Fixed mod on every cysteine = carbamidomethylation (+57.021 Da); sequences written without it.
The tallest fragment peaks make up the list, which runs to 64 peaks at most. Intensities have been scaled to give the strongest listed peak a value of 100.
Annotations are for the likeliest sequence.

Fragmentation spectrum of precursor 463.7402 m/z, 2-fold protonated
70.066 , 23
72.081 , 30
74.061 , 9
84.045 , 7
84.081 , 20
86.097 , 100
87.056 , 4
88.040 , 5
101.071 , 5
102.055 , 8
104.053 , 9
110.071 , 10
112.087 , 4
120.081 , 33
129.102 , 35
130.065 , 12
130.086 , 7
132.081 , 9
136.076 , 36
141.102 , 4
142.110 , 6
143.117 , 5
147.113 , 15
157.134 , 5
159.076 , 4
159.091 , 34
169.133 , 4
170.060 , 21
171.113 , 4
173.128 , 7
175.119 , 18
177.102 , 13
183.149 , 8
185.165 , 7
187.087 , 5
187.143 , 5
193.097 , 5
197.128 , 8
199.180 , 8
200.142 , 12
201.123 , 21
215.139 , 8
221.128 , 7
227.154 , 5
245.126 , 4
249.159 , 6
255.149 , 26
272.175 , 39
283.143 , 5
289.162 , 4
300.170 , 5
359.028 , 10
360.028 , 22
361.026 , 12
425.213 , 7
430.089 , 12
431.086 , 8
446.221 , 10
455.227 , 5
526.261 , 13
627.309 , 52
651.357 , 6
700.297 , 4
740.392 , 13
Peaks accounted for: 74.06 [immonium T], 86.10 [immonium L/I], 112.09 [immonium R-NH3], 136.08 [immonium Y], 159.09 [immonium W], 175.12 [y1], 245.13 [y2-NH3], 272.18 [a2], 300.17 [b2], 425.21 [y3], 455.23 [precursor-NH3(2+)], 526.26 [y4], 627.31 [y5], 740.39 [y6]
Candidate: WLTTYSR
Confidence in the match: 99%
Chemical formula: C43H63N11O12 | Calculated mass: 925.4658 Da | Precursor error: +0.1 ppm | Matched intensity: 39% | Backbone bonds with an ion: 5 of 6

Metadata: Protease: trypsin.